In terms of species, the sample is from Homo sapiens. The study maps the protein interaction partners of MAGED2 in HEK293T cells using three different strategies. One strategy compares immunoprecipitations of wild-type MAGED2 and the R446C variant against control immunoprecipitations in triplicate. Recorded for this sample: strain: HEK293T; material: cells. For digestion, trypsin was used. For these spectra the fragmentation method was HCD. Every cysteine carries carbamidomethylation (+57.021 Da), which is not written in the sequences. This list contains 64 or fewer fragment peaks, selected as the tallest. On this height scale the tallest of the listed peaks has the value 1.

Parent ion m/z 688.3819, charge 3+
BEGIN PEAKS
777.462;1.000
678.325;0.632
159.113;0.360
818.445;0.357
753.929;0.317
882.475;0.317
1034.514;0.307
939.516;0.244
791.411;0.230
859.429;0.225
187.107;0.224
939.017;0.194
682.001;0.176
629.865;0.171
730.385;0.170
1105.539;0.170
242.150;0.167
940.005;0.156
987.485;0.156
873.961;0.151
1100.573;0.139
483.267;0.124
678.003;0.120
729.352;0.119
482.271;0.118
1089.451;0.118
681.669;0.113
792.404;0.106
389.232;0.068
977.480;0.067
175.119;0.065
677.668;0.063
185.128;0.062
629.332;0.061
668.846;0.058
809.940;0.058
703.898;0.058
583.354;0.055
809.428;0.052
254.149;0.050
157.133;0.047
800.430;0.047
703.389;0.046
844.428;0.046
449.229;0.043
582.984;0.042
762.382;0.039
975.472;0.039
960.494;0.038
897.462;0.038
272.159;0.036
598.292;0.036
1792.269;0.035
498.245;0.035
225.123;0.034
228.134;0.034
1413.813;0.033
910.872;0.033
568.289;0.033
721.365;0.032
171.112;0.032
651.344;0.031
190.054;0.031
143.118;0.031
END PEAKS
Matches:
1. SVLQETFPRLDPPPPITR (99%)
Mass error: +1.3 ppm
Matched intensity: 47%
Source protein: Uncharacterized protein C1orf226 (C1orf226, A1L170)
Residues: 107-124
Species: Homo sapiens
Neutral mass: 2062.124 Da
Fragment matches:
  777.462 y7
  159.113 a2
  818.445 y14^2+
  753.929 y13^2+
  882.475 y15^2+
  939.516 y16^2+ iso1
  187.107 b2
  939.017 y16^2+
  629.865 y11^2+
  242.150 LQ internal
  873.961 y15-17^2+
  482.271 PRLD internal
  389.232 y7^2+
  175.119 y1
  809.940 y14-17^2+
  583.354 y5
Probably co-isolated: ASLAGWLPSSMTR, charge 2, m/z 688.85; its peaks: b3 272.159, y6 678.325, y7 791.411, y8 977.480, y9 1034.514, y10 1105.539